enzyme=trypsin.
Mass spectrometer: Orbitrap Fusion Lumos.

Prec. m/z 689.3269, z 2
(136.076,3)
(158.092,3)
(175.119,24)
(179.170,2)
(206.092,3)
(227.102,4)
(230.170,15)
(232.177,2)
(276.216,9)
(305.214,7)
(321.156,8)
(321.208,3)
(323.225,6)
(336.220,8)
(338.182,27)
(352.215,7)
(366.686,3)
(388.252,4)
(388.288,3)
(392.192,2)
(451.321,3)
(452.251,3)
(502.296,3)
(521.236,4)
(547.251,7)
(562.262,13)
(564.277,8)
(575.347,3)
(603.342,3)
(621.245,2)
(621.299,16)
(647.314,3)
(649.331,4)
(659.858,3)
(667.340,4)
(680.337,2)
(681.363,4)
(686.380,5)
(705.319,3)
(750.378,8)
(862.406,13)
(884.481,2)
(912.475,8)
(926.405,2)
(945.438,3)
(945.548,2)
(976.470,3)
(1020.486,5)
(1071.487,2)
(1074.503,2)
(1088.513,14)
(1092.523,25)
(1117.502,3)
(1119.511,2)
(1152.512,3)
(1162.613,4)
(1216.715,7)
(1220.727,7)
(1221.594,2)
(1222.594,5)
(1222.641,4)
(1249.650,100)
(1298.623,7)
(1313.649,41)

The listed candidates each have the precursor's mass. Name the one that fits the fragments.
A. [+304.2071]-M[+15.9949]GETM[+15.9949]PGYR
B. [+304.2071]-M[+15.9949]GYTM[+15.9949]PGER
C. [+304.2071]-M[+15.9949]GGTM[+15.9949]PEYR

Pick C, [+304.2071]-M[+15.9949]GGTM[+15.9949]PEYR.

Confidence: 99%
Explained peaks: imm(Y) (136.076); y1-NH3 (158.092); y1 (175.119); cleaved tag (305.214); y2-NH3 (321.156); y2 (338.182); b1 (452.251); b3-CH4SO (502.296); y4-NH3 (547.251); y4 (564.277); b4-CH4SO (603.342); y5-CH4SO (647.314); b4-H2O (649.331); b4 (667.340); b5-CH4SO (750.378); y8-CH4SO (862.406); y8 (926.405); b7-CH4SO (976.470)